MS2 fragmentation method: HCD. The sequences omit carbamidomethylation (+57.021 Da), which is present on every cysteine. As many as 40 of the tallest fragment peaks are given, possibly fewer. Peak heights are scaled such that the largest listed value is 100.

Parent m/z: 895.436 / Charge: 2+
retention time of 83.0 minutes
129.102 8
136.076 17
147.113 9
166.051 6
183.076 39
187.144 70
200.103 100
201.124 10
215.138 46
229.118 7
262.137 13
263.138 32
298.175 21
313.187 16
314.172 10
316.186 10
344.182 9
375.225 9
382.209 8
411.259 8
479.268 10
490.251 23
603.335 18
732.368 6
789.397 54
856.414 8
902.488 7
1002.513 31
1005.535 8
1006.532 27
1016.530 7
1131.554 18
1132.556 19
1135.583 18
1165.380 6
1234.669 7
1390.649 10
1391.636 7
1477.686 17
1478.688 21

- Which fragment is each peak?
  147.11 y1; 262.14 y2; 375.23 y3; 490.25 y4; 603.34 y5; 789.40 y7; 902.49 y8; 1016.53 y9; 1131.55 y10; 1390.65 y12; 1477.69 y13; 200.10 b2; 313.19 b3; 129.10 y1-H2O; 183.08 b2-NH3; 382.21 b4-H2O; 201.12 internal-LS; 229.12 internal-LD; 1132.56 y10 iso1; 1478.69 y13 iso1

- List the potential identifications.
  AQLSMQDNIGELDLDK
Estimated confidence: almost certain, 99%
Also possible: none in contention

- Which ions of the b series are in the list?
  b2 and b3.

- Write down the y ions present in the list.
  y1, y2, y3, y4, y5, y7, y8, y9, y10, y12 and y13.

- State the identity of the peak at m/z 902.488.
  m/z 902.488 is labelled y8, which refers to the last 8 residues (IGELDLDK), charge 1+.